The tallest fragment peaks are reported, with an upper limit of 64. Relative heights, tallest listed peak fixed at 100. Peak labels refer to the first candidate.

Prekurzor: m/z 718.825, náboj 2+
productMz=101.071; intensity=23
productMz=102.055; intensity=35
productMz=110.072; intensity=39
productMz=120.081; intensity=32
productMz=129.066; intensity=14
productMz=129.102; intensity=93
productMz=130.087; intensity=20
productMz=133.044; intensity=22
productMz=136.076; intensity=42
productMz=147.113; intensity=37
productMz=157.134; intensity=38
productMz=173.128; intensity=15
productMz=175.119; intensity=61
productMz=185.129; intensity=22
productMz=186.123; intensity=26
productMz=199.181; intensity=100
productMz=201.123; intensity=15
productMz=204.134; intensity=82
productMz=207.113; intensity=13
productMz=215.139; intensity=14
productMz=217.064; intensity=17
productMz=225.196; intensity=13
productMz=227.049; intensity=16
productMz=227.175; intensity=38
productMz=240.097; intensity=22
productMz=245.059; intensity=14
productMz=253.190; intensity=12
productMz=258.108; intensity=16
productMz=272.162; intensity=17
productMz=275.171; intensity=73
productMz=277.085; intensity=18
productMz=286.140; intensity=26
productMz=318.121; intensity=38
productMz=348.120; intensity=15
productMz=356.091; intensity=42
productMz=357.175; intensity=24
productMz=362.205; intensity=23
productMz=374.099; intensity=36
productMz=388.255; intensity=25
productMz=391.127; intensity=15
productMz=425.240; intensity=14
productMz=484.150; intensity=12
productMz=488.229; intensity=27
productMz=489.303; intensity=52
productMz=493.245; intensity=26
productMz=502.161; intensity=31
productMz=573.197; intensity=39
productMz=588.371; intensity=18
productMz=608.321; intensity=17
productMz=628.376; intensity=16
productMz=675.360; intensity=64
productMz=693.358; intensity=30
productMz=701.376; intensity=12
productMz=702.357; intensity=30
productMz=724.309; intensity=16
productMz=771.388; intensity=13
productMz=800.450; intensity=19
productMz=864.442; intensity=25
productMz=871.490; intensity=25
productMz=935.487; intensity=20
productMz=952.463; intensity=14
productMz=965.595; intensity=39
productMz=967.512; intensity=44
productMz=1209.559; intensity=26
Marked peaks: 147.11: y1 +K, 204.13: y2 +G, 275.17: y3 +A, 388.26: y4 +L, 489.30: y5 +T, 588.37: y6 +V, 864.44: y8 +M[+15.9949]E, 935.49: y9 +A, 245.06: b2 +C[+39.9949]T, 374.10: b3 +E, 502.16: b4 +Q, 573.20: b5 +A, 129.10: y1-H2O, 130.09: y1-NH3, 186.12: y2-H2O, 800.45: y8-CH4SO, 871.49: y9-CH4SO, 227.05: b2-H2O, 356.09: b3-H2O, 484.15: b4-H2O, 217.06: a2, 348.12: AM[+15.9949]E internal, 101.07: imm Q, 102.06: imm E
Putative IDs:
#1 C[+39.9949]TEQAM[+15.9949]EVTLAGK (prob. 75%)
#2 none of these (prob. 25%)
Precursor neutral mass: 1435.635 Da

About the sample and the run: The sample derives from Dreissena polymorpha. Cleaved with trypsin. Acquired on Q Exactive HF.